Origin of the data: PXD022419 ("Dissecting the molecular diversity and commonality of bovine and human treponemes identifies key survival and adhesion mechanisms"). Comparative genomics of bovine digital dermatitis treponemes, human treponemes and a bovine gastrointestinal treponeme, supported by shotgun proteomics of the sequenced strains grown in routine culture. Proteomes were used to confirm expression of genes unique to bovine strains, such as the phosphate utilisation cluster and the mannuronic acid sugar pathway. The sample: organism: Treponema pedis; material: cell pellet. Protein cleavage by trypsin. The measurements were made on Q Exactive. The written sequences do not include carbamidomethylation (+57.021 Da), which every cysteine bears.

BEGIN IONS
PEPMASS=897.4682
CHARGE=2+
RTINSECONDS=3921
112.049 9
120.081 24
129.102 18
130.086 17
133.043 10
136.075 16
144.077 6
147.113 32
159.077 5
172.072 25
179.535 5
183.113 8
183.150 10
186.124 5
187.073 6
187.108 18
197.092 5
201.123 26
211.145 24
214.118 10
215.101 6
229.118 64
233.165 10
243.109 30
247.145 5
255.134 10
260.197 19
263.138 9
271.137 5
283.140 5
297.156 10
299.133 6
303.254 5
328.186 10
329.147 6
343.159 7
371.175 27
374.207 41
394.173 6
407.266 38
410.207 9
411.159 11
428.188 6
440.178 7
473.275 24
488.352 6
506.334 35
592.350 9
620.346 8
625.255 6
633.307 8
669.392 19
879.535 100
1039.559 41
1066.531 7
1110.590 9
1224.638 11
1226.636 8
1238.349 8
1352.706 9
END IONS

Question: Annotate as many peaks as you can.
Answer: {"y(1)+": 147.11, "y(2)+": 260.20, "y(3)+": 407.27, "y(4)+": 506.33, "y(5)+": 669.39, "y(7)+": 879.54, "y(8)+": 1039.56, "y(9)+": 1110.59, "y(10)+": 1224.64, "y(12)+": 1352.71, "b(2)+": 229.12, "b(3)+": 328.19, "y(1)-H2O+": 129.10, "y(1)-NH3+": 130.09, "a(2)+": 201.12, "NG-CO internal": 144.08, "NG internal": 172.07, "PL-CO internal": 183.15, "VN-CO internal": 186.12, "DV-CO internal": 187.11, "PL internal": 211.15, "VN internal": 214.12, "DV internal": 215.10, "NGA internal": 243.11, "VF internal": 247.15, "YV internal": 263.14, "DVN internal": 329.15, "CPL internal": 371.18, "PLY internal": 374.21, "YVF internal": 410.21, "PLYV internal": 473.28, "PLYVF internal": 620.35, "immonium F": 120.08, "immonium C(cam)": 133.04, "immonium Y": 136.08}

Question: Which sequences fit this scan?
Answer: {"IDVNGANACPLYVFLK": 0.99}

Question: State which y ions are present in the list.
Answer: y1, y2, y3, y4, y5, y7, y8, y9, y10 and y12.

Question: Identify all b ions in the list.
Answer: b2 and b3.

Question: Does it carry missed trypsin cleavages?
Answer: None.